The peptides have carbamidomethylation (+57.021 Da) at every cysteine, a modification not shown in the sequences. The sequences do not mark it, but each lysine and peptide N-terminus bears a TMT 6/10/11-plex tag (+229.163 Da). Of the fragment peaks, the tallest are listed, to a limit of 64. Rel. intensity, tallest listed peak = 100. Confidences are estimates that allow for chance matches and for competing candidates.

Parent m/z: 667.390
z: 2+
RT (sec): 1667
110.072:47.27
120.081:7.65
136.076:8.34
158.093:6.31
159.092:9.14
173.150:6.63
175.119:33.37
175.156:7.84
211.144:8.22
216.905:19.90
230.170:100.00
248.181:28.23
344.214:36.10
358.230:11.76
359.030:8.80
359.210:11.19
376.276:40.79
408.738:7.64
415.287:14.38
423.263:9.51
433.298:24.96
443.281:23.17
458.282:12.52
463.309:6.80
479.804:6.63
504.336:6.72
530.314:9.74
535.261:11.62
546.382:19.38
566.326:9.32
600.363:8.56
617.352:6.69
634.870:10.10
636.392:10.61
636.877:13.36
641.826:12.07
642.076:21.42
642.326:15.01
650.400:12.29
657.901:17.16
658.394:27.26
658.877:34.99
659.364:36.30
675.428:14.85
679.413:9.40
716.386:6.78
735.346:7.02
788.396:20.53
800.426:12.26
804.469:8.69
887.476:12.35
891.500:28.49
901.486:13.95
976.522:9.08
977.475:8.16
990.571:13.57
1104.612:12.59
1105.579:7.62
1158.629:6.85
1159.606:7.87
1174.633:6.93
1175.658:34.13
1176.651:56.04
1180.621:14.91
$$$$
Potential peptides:
#1 NVSEELGK	confident, 99%
Mods: only the fixed ones
Elemental formula: C52[13C]8H102N12[15N]2O19
Monoisotopic mass: 1332.7655 Da
Bond coverage: 7 of 7
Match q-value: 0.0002
Stretches of unproven order: none
Assignments:
intact tag 230.170
b1 344.214
y1 376.276
a2 415.287
y2 433.298
b2 443.281
b3 530.314
y3 546.382
b4-NH3 642.326
p-H2O^2 658.394
p-NH3^2 658.877
b4 659.364
y4 675.428
b5 788.396
y5 804.469
y6 891.500
b6 901.486
y7 990.571

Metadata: Biological source: Rattus norvegicus. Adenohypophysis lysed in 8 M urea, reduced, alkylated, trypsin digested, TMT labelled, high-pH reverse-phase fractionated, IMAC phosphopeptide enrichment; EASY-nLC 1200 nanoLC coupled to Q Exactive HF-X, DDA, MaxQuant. The sample: material: adenohypophysis; multiplexed conditions: negative control and GnRH (gonadorelin) treated. Digestion: trypsin. Method used for fragmentation: HCD.